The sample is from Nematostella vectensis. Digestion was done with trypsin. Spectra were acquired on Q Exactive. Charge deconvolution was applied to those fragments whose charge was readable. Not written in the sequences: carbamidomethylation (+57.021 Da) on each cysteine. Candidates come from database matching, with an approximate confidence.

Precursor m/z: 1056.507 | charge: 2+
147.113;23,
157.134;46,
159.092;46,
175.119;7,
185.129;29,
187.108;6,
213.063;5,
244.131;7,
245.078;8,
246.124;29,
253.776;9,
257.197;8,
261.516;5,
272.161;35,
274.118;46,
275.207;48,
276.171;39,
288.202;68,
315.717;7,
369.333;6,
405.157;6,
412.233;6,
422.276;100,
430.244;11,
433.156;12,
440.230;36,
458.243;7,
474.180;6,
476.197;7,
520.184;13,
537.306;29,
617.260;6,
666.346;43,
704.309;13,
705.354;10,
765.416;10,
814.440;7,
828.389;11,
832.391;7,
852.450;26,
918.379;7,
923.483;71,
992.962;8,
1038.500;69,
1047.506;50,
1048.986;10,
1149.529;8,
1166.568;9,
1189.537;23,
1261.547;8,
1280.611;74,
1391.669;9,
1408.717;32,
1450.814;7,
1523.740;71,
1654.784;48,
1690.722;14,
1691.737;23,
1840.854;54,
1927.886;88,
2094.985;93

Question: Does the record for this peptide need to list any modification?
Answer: No.

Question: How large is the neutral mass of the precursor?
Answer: It is 2110.999 Da, since (m/z − 1.00728) × 2 gives that value.

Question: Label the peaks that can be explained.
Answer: 147.113 [y1]; 157.134 [a2]; 159.092 [imm. W]; 185.129 [b2]; 187.108 [SV internal]; 244.131 [DK internal]; 245.078 [ED internal]; 246.124 [SW-CO internal]; 257.197 [y2-H2O]; 272.161 [b3]; 274.118 [SW internal]; 275.207 [y2]; 276.171 [FK internal]; 405.157 [SWM internal]; 422.276 [y3]; 430.244 [a4]; 433.156 [WMD internal]; 440.230 [b4-H2O]; 458.243 [b4]; 520.184 [SWMD internal]; 537.306 [y4]; 666.346 [y5]; 704.309 [b6]; 765.416 [y6]; 832.391 [b7]; 852.450 [y7]; 923.483 [y8]; 1038.500 [y9]; 1047.506 [p-H2O 2+]; 1149.529 [y10-NH3]; 1166.568 [y10]; 1189.537 [b10]; 1280.611 [y11]; 1391.669 [y12-NH3]; 1408.717 [y12]; 1523.740 [y13]; 1654.784 [y14]; 1690.722 [b15]; 1691.737 [b15 isotope]; 1840.854 [y15]; 1927.886 [y16]

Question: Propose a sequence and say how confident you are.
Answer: {"AISWMDKNQDASVEDFKK": "99%"}